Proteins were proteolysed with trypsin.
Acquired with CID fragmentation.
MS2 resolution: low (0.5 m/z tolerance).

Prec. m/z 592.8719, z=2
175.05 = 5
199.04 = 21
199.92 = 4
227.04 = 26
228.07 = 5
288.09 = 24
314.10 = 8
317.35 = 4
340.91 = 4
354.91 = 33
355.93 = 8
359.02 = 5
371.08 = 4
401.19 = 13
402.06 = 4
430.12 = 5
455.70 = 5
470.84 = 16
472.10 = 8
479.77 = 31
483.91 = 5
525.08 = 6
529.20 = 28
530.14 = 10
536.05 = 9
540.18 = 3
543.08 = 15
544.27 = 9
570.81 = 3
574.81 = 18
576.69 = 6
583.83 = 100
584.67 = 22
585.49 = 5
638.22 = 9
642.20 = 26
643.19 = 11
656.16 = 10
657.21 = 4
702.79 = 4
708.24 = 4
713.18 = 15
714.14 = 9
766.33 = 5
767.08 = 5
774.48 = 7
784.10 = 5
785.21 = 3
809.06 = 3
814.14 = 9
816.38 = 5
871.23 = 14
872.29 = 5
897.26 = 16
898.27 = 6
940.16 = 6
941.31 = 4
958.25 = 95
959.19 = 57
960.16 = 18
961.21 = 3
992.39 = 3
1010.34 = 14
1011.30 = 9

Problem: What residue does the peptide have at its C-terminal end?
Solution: Arginine, i.e. R.

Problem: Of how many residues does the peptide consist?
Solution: Peptide length = 11 residues.

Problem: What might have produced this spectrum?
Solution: LISGTALQLLR (confident, 99%)

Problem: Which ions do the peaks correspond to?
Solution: 175.05 -> y1 | 288.09 -> y2 | 401.19 -> y3 | 529.20 -> y4 | 642.20 -> y5 | 713.18 -> y6 | 814.14 -> y7 | 871.23 -> y8 | 958.25 -> y9 | 479.77 -> y9(2+) | 536.05 -> y10(2+) | 227.04 -> b2 | 314.10 -> b3 | 371.08 -> b4 | 472.10 -> b5 | 543.08 -> b6 | 656.16 -> b7 | 784.10 -> b8 | 897.26 -> b9 | 1010.34 -> b10 | 525.08 -> b6-18 | 638.22 -> b7-18 | 766.33 -> b8-18 | 992.39 -> b10-18 | 199.04 -> a2 | 583.83 -> precursor-18(2+) | 402.06 -> y3 isotope | 530.14 -> y4 isotope | 643.19 -> y5 isotope | 657.21 -> b7 isotope | 714.14 -> y6 isotope | 785.21 -> b8 isotope | 872.29 -> y8 isotope | 898.27 -> b9 isotope | 959.19 -> y9 isotope | 1011.30 -> b10 isotope